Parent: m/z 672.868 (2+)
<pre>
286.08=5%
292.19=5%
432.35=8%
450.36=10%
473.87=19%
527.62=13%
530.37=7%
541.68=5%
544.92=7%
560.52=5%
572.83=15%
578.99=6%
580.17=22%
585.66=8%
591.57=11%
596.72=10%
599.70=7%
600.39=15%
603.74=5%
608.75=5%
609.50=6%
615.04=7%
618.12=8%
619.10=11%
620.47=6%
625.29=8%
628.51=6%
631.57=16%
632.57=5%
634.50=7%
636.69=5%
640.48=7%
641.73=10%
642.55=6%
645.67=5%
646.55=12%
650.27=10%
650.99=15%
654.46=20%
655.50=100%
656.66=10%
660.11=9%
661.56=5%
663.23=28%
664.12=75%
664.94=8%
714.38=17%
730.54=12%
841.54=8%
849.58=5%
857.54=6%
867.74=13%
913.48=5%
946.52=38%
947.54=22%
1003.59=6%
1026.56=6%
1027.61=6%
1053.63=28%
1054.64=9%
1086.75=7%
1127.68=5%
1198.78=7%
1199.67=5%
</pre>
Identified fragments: 664.12 = parent-H2O++ | 1053.63 = y10 | 714.38 = b6 | 631.57 = y6 | 867.74 = y8 | 527.62 = y10++ | 730.54 = y7 | 591.57 = y11++ | 1054.64 = y10 isotope | 432.35 = y4 | 1198.78 = b11 | 1026.56 = b9 | 1199.67 = b11 isotope | 1127.68 = b10 | 560.52 = y5 | 632.57 = y6 isotope | 849.58 = y8-H2O | 913.48 = b8 | 292.19 = b2
Interpretation: YQGEHVAKITAK, high, 99%
Modified residues: none | Calculated monoisotopic mass: 1343.7197 Da | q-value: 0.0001 | Precursor neutral mass: 1343.721 Da

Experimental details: Protein digestion was performed with trypsin. Acquisition: CID on LTQ Orbitrap Elite. Fragments were measured at unit resolution, so match them within 0.5 m/z.